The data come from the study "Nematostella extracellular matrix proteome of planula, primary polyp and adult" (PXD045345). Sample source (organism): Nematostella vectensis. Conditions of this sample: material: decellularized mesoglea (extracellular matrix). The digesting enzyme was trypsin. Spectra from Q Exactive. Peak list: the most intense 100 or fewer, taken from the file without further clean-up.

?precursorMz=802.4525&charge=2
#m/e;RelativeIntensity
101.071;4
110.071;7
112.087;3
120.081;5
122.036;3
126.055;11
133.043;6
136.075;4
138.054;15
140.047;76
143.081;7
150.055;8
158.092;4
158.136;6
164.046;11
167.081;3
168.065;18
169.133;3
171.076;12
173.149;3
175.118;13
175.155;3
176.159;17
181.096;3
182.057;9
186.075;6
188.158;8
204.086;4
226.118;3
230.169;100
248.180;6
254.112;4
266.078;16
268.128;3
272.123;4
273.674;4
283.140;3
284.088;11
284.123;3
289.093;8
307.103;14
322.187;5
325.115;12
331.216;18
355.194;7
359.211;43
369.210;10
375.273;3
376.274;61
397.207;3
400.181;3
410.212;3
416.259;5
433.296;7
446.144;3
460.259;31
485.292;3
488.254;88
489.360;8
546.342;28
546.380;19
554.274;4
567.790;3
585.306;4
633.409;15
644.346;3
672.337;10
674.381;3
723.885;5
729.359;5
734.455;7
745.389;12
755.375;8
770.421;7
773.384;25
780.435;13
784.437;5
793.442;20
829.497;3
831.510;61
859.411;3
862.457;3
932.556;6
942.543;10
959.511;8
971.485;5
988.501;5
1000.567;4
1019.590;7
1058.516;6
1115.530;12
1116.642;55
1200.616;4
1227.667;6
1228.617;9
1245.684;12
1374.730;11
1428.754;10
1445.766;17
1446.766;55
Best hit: (+229.16)-EEPSTPTSGIK(+229.16), 99%
Chemical formula: C64[13C]8H120N14[15N]2O24 | Theoretical neutral mass: 1602.8870 Da | Error: +2.1 ppm | Matched intensity: 52% | Backbone bonds with an ion: 10 of 10 | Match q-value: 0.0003 | Protein: RFX-type winged-helix domain-containing protein (NEMVEDRAFT_v1g96414, A7RX75) | Position in protein: 212-222 | Species: Nematostella vectensis
Peak labels: 376.27 -> y1; 489.36 -> y2; 546.38 -> y3; 633.41 -> y4; 734.46 -> y5; 831.51 -> y6; 416.26 -> y6++; 932.56 -> y7; 1019.59 -> y8; 1116.64 -> y9; 1245.68 -> y10; 359.21 -> b1; 488.25 -> b2; 585.31 -> b3; 672.34 -> b4; 773.38 -> b5; 971.49 -> b7; 1058.52 -> b8; 1115.53 -> b9; 1228.62 -> b10; 1227.67 -> y10-H2O; 755.38 -> b5-H2O; 331.22 -> a1; 460.26 -> a2; 644.35 -> a4; 745.39 -> a5; 793.44 -> prec-H2O++; 230.17 -> cleaved tag